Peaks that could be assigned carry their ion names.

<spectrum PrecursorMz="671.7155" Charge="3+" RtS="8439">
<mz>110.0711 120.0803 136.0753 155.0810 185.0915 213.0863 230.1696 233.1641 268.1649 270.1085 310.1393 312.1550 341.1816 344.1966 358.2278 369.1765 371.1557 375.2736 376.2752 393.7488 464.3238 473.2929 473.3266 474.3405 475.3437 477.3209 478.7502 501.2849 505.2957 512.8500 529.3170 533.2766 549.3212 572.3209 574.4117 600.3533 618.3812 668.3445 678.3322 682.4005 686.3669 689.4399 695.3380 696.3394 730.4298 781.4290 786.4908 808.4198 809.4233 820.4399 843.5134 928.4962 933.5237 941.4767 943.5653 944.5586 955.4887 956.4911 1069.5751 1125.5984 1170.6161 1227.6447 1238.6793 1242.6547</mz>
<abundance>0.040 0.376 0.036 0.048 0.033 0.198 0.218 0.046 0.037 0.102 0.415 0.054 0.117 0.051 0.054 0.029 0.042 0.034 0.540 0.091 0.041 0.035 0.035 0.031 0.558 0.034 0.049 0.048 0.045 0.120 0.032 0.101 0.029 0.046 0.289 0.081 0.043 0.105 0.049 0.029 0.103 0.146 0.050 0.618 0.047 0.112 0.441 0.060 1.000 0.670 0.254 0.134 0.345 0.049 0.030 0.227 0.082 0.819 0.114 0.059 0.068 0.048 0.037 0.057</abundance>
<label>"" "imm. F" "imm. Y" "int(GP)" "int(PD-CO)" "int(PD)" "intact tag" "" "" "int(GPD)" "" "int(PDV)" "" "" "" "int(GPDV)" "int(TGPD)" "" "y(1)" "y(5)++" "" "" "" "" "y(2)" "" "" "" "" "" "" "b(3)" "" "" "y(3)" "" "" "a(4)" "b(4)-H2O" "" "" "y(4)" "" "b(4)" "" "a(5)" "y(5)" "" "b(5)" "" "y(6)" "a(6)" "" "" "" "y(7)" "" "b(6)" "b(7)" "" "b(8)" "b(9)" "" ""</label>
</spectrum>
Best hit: [TMT6plex]-DTSYLFITGPDVVK[TMT6plex]
Est. probability: 99%
Precursor error: +0.5 ppm; Share of listed intensity explained: 69%; Source protein: Propionyl-CoA carboxylase beta chain, mitochondrial (PCCB, A0ABI7ZH36); Neutral mass: 2012.125 Da

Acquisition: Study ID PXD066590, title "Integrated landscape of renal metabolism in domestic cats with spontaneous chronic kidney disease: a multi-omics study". The sample is from Felis catus. Conditions of this sample: material: kidney medulla. Digestion: trypsin. These spectra were measured on Orbitrap Fusion Lumos.